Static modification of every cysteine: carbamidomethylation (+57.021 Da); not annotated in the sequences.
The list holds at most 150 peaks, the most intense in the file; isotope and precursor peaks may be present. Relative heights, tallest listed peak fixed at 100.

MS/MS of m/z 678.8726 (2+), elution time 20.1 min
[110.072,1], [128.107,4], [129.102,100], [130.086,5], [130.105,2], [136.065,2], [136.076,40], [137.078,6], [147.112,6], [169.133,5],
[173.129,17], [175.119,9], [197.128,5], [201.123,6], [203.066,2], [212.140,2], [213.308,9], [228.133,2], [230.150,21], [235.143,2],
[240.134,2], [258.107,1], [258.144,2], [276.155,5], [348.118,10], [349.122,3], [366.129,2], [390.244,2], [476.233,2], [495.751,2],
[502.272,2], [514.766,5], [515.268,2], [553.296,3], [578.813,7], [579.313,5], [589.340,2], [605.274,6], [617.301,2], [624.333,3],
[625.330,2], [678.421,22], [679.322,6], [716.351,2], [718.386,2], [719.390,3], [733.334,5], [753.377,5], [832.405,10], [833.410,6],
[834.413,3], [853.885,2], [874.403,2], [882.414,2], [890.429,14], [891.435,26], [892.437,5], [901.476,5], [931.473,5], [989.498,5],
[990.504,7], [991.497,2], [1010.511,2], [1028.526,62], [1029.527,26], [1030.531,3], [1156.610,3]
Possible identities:
#1 VTKPVVQEAEEK	0.99
Molecular formula: C59H101N15O21; Monoisotopic mass: 1355.7296 Da; Bond coverage: 9 of 11; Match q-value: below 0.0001; From protein: Endonuclease/exonuclease/phosphatase domain-containing protein (DPMN_046475, A0A9D4D6V4); Taxon: Dreissena polymorpha; Measured neutral mass: 1355.731 Da
Labelled peaks: y1 147.112; y2 276.155; y4 476.233; y5 605.274; y6 733.334; y7 832.405; y8 931.473; y9 1028.526; y9++ 514.766; y10 1156.610; y10++ 578.813; b2 201.123; y1-H2O 129.102; y1-NH3 130.086; y2-H2O 258.144; y9-H2O 1010.511; a2 173.129; int PVVQE 553.296; int PVVQEA 624.333; y1-H2O isotope 130.105; y9++ isotope 515.268; y10++ isotope 579.313; y7 isotope 833.410; y7 2nd isotope 834.413; y9 isotope 1029.527; y9 2nd isotope 1030.531

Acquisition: Taxonomy: Dreissena polymorpha. The digest was prepared with trypsin. Mass spectrometer used: Q Exactive.